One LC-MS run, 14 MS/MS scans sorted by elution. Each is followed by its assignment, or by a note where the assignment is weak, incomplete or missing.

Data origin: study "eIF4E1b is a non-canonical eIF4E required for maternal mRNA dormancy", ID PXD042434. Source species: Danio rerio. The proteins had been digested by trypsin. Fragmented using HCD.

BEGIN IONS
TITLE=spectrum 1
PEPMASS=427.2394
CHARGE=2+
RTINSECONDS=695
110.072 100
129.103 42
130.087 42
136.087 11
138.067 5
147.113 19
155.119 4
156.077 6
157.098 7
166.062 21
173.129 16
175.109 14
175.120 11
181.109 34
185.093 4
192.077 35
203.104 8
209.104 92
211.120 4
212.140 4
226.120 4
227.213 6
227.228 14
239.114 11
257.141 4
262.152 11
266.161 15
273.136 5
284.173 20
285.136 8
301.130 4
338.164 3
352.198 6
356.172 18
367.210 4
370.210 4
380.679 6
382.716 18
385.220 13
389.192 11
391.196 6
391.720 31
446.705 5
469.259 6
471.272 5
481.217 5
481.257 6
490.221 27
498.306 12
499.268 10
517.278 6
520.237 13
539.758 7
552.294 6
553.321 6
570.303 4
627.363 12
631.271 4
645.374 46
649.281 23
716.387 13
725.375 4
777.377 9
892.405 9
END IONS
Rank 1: AHFLTHK (moderate); or AHFITHK (very low)
The sequence fits with Ile and with Leu.
Peak annotations, taking the likeliest candidate: 147.113: y1+, 284.173: y2+, 385.220: y3+, 498.306: y4+, 645.374: y5+, 391.720: y6++, 209.104: b2+, 356.172: b3+, 469.259: b4+, 570.303: b5+, 129.103: y1-H2O+, 130.087: y1-NH3+, 266.161: y2-H2O+, 367.210: y3-H2O+, 627.363: y5-H2O+, 382.716: y6-H2O++, 338.164: b3-H2O+, 552.294: b5-H2O+, 181.109: a2+, 211.120: int(TH-CO), 239.114: int(TH), 257.141: int(HF-CO), 285.136: int(HF), 352.198: int(LTH), 499.268: int(HFLT), 110.072: immonium H

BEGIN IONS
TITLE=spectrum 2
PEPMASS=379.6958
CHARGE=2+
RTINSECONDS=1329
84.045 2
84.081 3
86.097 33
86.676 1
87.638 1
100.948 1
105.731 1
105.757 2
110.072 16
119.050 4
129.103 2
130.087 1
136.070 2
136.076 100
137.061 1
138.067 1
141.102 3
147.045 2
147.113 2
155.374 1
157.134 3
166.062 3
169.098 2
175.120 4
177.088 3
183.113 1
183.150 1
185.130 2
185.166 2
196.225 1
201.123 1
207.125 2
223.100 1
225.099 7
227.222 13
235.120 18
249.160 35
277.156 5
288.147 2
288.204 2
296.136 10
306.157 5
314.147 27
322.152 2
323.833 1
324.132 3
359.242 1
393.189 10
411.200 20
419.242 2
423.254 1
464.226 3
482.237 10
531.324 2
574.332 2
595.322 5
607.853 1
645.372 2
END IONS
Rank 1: YLAPHSA (very high)
Protein: Vitellogenin 4 precursor (vtg4, A0A8M1NAN4)
Protein positions: 1131-1137
Species: Danio rerio
Termini: one end was not made by the enzyme
Peak annotations: 177.088: y2+, 314.147: y3+, 411.200: y4+, 482.237: y5+, 595.322: y6+, 277.156: b2+, 296.136: y3-H2O+, 393.189: y4-H2O+, 464.226: y5-H2O+, 249.160: a2+, 141.102: int(AP-CO), 157.134: int(LA-CO), 169.098: int(AP), 185.130: int(LA), 207.125: int(PH-CO), 225.099: int(HS), 235.120: int(PH), 306.157: int(APH), 322.152: int(PHS), 419.242: int(LAPH), 86.097: immonium L/I, 110.072: immonium H, 136.076: immonium Y

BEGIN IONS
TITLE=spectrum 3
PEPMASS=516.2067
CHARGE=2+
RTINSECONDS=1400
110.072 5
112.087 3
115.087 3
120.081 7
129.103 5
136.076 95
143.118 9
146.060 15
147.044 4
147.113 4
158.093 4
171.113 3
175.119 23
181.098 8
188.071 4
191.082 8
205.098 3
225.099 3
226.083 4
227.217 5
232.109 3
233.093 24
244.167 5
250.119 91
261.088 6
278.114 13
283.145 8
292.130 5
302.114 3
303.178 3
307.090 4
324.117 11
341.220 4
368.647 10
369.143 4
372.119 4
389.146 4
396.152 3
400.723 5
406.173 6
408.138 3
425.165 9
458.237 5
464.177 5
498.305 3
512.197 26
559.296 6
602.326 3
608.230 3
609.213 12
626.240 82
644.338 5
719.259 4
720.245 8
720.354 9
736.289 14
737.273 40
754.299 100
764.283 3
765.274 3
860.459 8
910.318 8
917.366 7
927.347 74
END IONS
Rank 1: NYQNSTC[+45.9877]R (high)
Peak annotations: 175.119: y1+, 324.117: y2+, 425.165: y3+, 512.197: y4+, 626.240: y5+, 754.299: y6+, 917.366: y7+, 278.114: b2+, 406.173: b3+, 158.093: y1-NH3+, 307.090: y2-NH3+, 408.138: y3-NH3+, 608.230: y5-H2O+, 609.213: y5-NH3+, 736.289: y6-H2O+, 737.273: y6-NH3+, 368.647: y6-H2O++, 369.143: y6-NH3++, 261.088: b2-NH3+, 389.146: b3-NH3+, 250.119: a2+, 292.130: int(YQ), 112.087: immonium R-NH3, 136.076: immonium Y

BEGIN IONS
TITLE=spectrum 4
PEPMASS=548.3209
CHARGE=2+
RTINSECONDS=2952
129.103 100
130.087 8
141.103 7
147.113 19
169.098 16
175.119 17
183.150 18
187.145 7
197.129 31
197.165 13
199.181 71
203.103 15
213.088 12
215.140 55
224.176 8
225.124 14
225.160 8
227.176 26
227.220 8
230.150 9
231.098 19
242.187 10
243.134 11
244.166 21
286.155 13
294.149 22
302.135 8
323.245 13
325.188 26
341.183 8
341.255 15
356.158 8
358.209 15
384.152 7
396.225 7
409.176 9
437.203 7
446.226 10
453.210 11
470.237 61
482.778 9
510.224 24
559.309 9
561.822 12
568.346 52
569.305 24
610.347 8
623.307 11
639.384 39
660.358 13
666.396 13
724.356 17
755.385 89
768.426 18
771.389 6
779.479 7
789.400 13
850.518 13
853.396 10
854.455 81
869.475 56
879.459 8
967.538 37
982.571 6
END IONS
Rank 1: KLVWVPSE[-18.0106]R (low); or KLVWVPS[-18.0106]ER (very low)
The site of the modification is ambiguous.
Peak annotations, taking the likeliest candidate: 175.119: y1+, 470.237: y4+, 569.305: y5+, 755.385: y6+, 854.455: y7+, 967.538: y8+, 242.187: b2+, 341.255: b3+, 356.158: y3-NH3+, 453.210: y4-NH3+, 224.176: b2-H2O+, 225.160: b2-NH3+, 323.245: b3-H2O+

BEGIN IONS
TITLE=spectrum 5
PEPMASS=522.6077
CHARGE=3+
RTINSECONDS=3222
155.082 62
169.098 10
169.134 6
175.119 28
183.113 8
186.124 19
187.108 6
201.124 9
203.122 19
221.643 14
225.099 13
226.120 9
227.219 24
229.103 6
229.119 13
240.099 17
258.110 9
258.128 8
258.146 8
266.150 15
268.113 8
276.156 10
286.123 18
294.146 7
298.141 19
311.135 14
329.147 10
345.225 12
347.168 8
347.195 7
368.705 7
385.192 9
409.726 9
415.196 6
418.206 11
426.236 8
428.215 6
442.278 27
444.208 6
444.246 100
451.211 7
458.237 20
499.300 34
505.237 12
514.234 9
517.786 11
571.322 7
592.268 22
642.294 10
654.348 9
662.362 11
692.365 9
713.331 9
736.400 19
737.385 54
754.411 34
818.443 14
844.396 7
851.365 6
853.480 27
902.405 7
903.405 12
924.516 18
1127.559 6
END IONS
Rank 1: GPMVEQAVQT[-18.0106]VPAEK (high)
Protein: Zgc:55673 protein (lsm14b, A8E580)
Protein positions: 150-164
Species: Danio rerio
Peak annotations: 276.156: y2+, 347.195: y3+, 444.246: y4+, 754.411: y7+, 853.480: y8+, 924.516: y9+, 155.082: b2+, 286.123: b3+, 385.192: b4+, 514.234: b5+, 642.294: b6+, 713.331: b7+, 258.146: y2-H2O+, 426.236: y4-H2O+, 736.400: y7-H2O+, 737.385: y7-NH3+, 368.705: y7-H2O++, 517.786: y10-H2O++, 268.113: b3-H2O+, 258.128: a3+, 169.098: int(PA), 183.113: int(T[-18.0106]V), 201.124: int(VE-CO), 229.103: int(PM), 229.119: int(VE), 240.099: int(EQ-H2O), 258.110: int(EQ), 298.141: int(PAE), 311.135: int(EQA-H2O), 329.147: int(EQA), 428.215: int(VEQA)

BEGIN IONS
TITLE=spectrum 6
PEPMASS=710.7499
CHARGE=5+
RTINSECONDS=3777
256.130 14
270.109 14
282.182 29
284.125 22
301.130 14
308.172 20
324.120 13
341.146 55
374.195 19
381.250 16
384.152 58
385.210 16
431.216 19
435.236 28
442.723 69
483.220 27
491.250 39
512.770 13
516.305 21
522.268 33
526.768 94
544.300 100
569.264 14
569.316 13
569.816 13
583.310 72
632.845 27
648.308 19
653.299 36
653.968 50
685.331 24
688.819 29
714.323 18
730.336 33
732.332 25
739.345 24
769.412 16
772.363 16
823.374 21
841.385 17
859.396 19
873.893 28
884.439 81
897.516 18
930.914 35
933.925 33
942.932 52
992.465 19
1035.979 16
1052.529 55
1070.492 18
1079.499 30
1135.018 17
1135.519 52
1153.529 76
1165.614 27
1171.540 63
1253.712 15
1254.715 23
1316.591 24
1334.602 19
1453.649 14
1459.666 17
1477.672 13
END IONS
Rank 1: unidentified

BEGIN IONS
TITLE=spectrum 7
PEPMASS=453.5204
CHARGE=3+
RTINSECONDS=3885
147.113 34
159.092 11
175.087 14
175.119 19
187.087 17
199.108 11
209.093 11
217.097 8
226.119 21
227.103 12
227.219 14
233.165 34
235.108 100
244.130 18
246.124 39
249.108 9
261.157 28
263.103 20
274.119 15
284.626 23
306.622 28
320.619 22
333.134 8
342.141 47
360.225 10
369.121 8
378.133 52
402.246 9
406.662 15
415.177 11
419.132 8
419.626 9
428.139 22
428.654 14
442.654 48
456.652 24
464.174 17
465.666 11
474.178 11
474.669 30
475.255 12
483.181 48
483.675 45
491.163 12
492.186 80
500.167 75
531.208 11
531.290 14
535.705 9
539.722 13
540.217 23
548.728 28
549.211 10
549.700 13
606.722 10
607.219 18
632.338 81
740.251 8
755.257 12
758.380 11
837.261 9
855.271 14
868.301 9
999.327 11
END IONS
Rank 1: DFLPEDEDVNK plus a calcium ion in place of two protons (+37.947 Da), site not determined (high)
Protein: Eukaryotic translation initiation factor 4 gamma 1a isoform X1 (eif4g1a, A0A8M3B020)
Protein positions: 1446-1456
Species: Danio rerio
Peak annotations: 147.113: y1+, 261.157: y2+, 360.225: y3+, 475.255: y4+, 492.186: y8++, 548.728: y9++, 415.177: y10+++, 263.103: b2+, 755.257: b6+, 999.327: b8+, 244.130: y2-NH3+, 868.301: y7-H2O+, 483.181: y8-H2O++, 483.675: y8-NH3++, 539.722: y9-H2O++, 540.217: y9-NH3++, 235.108: a2+, 378.133: int(LPE[+37.9469])

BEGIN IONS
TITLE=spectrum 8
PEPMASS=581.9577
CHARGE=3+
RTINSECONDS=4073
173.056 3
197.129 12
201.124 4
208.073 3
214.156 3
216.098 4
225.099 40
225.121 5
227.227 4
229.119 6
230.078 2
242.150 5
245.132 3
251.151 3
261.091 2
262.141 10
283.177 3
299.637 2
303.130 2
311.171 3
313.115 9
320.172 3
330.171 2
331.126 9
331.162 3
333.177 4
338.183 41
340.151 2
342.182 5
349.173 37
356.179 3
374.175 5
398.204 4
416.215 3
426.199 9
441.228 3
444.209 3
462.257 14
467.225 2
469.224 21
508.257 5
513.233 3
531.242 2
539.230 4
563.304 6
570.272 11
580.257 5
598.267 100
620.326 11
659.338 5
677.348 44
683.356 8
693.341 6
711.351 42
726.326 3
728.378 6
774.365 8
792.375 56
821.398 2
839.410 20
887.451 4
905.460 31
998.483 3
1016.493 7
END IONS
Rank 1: SHLMEIQLN[+0.9840]GGTISDK (very high)
Protein: Large ribosomal subunit protein uL3 (rpl3, Q6Q418)
Protein positions: 178-193
Species: Danio rerio
Peak annotations: 262.141: y2+, 349.173: y3+, 462.257: y4+, 563.304: y5+, 620.326: y6+, 677.348: y7+, 792.375: y8+, 905.460: y9+, 225.099: b2+, 338.183: b3+, 469.224: b4+, 598.267: b5+, 299.637: b5++, 711.351: b6+, 356.179: b6++, 839.410: b7+, 331.162: y3-H2O+, 659.338: y7-H2O+, 330.171: y7-H2O++, 774.365: y8-H2O+, 887.451: y9-H2O+, 1016.493: y10-NH3+, 508.257: y10-H2O++, 320.172: b3-H2O+, 580.257: b5-H2O+, 693.341: b6-H2O+, 821.398: b7-H2O+, 441.228: a4+, 570.272: a5+, 683.356: a6+, 173.056: int(N[+0.9840]G), 201.124: int(IS), 214.156: int(IQ-CO), 216.098: int(GGT), 229.119: int(LN[+0.9840]), 230.078: int(N[+0.9840]GG), 242.150: int(IQ), 245.132: int(LM), 251.151: int(HL), 261.091: int(ME), 331.126: int(N[+0.9840]GGT), 374.175: int(LME)

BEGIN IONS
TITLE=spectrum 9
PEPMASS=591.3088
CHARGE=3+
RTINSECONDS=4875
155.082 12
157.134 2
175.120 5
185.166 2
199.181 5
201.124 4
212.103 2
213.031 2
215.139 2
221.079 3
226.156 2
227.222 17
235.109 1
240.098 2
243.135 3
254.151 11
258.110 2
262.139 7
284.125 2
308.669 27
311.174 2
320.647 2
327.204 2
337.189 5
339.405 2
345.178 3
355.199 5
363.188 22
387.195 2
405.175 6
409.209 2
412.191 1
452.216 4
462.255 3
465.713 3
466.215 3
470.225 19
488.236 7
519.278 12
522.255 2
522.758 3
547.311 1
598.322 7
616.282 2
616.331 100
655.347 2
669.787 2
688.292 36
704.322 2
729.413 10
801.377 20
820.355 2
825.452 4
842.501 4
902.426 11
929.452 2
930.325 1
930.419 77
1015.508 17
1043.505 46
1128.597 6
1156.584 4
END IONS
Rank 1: C[+45.9877]VRPADLELIPGVTDK (high)
Protein: Protein angel homolog 1 (angel1, A0A8M9Q6S3)
Protein positions: 537-552
Species: Danio rerio
Peak annotations: 262.139: y2+, 363.188: y3+, 462.255: y4+, 519.278: y5+, 616.331: y6+, 308.669: y6++, 729.413: y7+, 842.501: y8+, 405.175: b3+, 688.292: b6+, 801.377: b7+, 930.419: b8+, 465.713: b8++, 1043.505: b9+, 522.255: b9++, 1156.584: b10+, 345.178: y3-H2O+, 598.322: y6-H2O+, 221.079: a2+, 902.426: a8+, 1015.508: a9+, 1128.597: a10+, 155.082: int(PG), 201.124: int(VT), 215.139: int(LE-CO), 243.135: int(LE), 254.151: int(PGV), 284.125: int(PAD), 355.199: int(PGVT), 470.225: int(PGVTD), 466.215: b8++ M+1, 522.758: b9++ M+1

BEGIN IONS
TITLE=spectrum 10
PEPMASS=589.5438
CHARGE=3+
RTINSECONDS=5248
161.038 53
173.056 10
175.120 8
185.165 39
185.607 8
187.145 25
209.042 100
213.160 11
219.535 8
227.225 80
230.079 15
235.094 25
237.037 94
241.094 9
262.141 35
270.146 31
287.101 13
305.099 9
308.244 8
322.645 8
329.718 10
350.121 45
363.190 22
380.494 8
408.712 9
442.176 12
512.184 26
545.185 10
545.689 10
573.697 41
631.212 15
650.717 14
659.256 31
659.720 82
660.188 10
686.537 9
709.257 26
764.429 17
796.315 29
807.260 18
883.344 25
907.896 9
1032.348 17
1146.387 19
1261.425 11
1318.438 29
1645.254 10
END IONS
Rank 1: SC[+45.9877]LVGN[+0.9840]GGC[+45.9877]SHFC[+45.9877]TDK (high)
Protein: Uncharacterized protein si:dkey-88l16.3 isoform X1 (si:dkey-88l16.3, A0AC58GLH5)
Protein positions: 181-196
Species: Danio rerio
Peak annotations: 262.141: y2+, 363.190: y3+, 512.184: y4+, 659.256: y5+, 796.315: y6+, 883.344: y7+, 442.176: y7++, 1032.348: y8+, 545.185: y9++, 1146.387: y10+, 573.697: y10++, 1261.425: y11+, 631.212: y11++, 1318.438: y12+, 659.720: y12++, 709.257: y13++, 237.037: b2+, 350.121: b3+, 650.717: y12-H2O++, 545.689: b11-H2O++, 209.042: a2+, 173.056: int(GN[+0.9840]), 185.165: int(LV-CO), 213.160: int(LV), 230.079: int(GN[+0.9840]G), 287.101: int(GN[+0.9840]GG)

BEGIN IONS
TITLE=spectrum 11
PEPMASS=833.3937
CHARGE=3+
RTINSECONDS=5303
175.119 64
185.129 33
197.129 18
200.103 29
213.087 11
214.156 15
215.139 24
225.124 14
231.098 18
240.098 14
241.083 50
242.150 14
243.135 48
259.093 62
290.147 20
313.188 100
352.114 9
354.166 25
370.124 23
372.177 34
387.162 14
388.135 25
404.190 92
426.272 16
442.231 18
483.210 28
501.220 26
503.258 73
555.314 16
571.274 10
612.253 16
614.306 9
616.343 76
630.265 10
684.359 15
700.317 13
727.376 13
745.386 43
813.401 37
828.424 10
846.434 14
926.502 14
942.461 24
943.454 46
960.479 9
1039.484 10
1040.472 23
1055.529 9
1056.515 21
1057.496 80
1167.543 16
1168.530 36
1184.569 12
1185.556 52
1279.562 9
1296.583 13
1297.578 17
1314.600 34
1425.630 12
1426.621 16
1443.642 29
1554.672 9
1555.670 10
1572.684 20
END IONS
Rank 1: IAQLEEELEEEQNN[-17.0265]TELVNDR (low); or IAQLEEELEEEQN[-17.0265]NTELVNDR (very low)
The site of the modification is ambiguous.
Peak annotations, taking the likeliest candidate: 175.119: y1+, 290.147: y2+, 404.190: y3+, 503.258: y4+, 616.343: y5+, 745.386: y6+, 846.434: y7+, 943.454: y8+, 1057.496: y9+, 1185.556: y10+, 1314.600: y11+, 1443.642: y12+, 1572.684: y13+, 185.129: b2+, 313.188: b3+, 426.272: b4+, 555.314: b5+, 684.359: b6+, 813.401: b7+, 1055.529: b9+, 1184.569: b10+, 387.162: y3-NH3+, 727.376: y6-H2O+, 828.424: y7-H2O+, 1039.484: y9-H2O+, 1040.472: y9-NH3+, 1168.530: y10-NH3+, 1297.578: y11-NH3+, 1425.630: y12-H2O+, 1426.621: y12-NH3+, 1554.672: y13-H2O+, 1167.543: b10-NH3+, 1296.583: b11-NH3+, 200.103: int(AQ), 213.087: int(TE-H2O), 214.156: int(QL-CO), 215.139: int(LE-CO), 225.124: int(LE-H2O), 231.098: int(TE), 241.083: int(EE-H2O), 242.150: int(QL), 243.135: int(LE), 259.093: int(EE), 354.166: int(LEE-H2O), 370.124: int(EEE-H2O), 372.177: int(LEE), 388.135: int(EEE), 442.231: int(AQLE), 501.220: int(LEEE), 1555.670: y13-H2O+ M+1

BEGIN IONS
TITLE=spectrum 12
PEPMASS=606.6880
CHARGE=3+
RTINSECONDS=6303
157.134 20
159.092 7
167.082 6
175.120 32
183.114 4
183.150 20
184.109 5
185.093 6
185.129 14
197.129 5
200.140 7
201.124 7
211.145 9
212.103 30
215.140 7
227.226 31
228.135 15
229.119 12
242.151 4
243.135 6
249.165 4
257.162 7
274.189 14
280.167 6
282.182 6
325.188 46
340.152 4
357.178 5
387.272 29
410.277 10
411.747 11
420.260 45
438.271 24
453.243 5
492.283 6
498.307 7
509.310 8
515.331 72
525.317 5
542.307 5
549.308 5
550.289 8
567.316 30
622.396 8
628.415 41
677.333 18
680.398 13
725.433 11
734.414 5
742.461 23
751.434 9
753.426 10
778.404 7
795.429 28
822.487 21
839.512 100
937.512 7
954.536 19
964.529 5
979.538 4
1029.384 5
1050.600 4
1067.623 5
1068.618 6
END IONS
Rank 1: LAPLNLEIDPNIQIVR (very high)
Protein: Keratin, type II cytoskeletal 8 (krt8, Q6NWF6)
Protein positions: 97-112
Species: Danio rerio
Termini: one end was not made by the enzyme
Peak annotations: 175.120: y1+, 274.189: y2+, 387.272: y3+, 515.331: y4+, 628.415: y5+, 742.461: y6+, 839.512: y7+, 420.260: y7++, 954.536: y8+, 1067.623: y9+, 185.129: b2+, 282.182: b3+, 509.310: b5+, 622.396: b6+, 751.434: b7+, 257.162: y2-NH3+, 498.307: y4-NH3+, 725.433: y6-NH3+, 822.487: y7-NH3+, 411.747: y7-NH3++, 937.512: y8-NH3+, 1050.600: y9-NH3+, 492.283: b5-NH3+, 734.414: b7-NH3+, 157.134: a2+, 183.150: int(PL-CO), 184.109: int(PN-CO), 200.140: int(LN-CO), 201.124: int(ID-CO), 211.145: int(PL), 212.103: int(PN), 215.140: int(LE-CO), 228.135: int(LN), 229.119: int(ID), 242.151: int(IQ), 243.135: int(LE), 325.188: int(PLN), 357.178: int(NLE), 438.271: int(PLNL), 567.316: int(PLNLE), 680.398: int(PLNLEI), 1068.618: y9+ M+1

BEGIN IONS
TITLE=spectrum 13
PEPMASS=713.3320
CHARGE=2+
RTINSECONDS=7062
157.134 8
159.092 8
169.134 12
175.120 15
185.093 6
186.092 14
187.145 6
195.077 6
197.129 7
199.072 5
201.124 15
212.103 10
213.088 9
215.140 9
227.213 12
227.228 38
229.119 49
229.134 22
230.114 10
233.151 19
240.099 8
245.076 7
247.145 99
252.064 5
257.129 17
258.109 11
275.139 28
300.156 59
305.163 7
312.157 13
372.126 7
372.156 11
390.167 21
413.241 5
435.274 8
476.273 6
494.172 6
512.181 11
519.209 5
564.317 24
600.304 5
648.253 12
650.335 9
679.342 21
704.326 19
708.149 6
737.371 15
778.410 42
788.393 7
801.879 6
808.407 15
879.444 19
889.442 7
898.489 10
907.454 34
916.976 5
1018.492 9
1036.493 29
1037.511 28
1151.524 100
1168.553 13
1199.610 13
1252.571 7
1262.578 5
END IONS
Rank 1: [+26.0157]-FTDEEVDELFR (high)
Peak annotations: 175.120: y1+, 435.274: y3+, 564.317: y4+, 679.342: y5+, 778.410: y6+, 907.454: y7+, 1036.493: y8+, 1151.524: y9+, 1252.571: y10+, 275.139: b2+, 390.167: b3+, 519.209: b4+, 648.253: b5+, 305.163: y2-NH3+, 889.442: y7-H2O+, 1018.492: y8-H2O+, 257.129: b2-H2O+, 372.156: b3-H2O+, 247.145: a2+, 704.326: parent-H2O++, 201.124: int(EV-CO), 229.119: int(EV), 245.076: int(DE)

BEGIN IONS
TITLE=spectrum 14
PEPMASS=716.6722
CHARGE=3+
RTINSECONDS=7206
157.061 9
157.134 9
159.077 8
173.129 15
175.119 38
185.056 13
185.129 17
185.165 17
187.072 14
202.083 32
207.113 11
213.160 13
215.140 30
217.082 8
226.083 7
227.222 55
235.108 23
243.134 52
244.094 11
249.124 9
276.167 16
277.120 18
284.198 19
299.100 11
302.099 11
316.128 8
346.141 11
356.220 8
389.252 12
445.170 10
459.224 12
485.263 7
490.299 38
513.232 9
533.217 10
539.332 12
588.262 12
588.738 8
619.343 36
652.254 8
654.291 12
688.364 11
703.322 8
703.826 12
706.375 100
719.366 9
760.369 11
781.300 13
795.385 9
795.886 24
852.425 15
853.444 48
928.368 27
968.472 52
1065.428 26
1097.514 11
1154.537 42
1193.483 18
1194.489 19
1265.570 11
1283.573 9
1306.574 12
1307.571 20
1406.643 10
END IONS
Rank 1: SNNEIALVLQ[+0.9840]HFENC[+45.9877]VDR (moderate); or SNNEIALVLQHFENC[+45.9877]VDR with an M+1 precursor (very low)
A deamidated peptide is hard to tell from a heavier isotope of the unmodified one.
Protein: Spermatogenesis-associated serine-rich protein 2 (spats2, A2VD26)
Protein positions: 47-64
Species: Danio rerio
Peak annotations, taking the likeliest candidate: 175.119: y1+, 652.254: y5+, 781.300: y6+, 928.368: y7+, 1065.428: y8+, 533.217: y8++, 1194.489: y9+, 1307.571: y10+, 654.291: y10++, 1406.643: y11+, 703.826: y11++, 760.369: y12++, 795.886: y13++, 852.425: y14++, 202.083: b2+, 316.128: b3+, 445.170: b4+, 588.738: y9-H2O++, 185.056: b2-NH3+, 299.100: b3-NH3+, 284.198: int(ALV)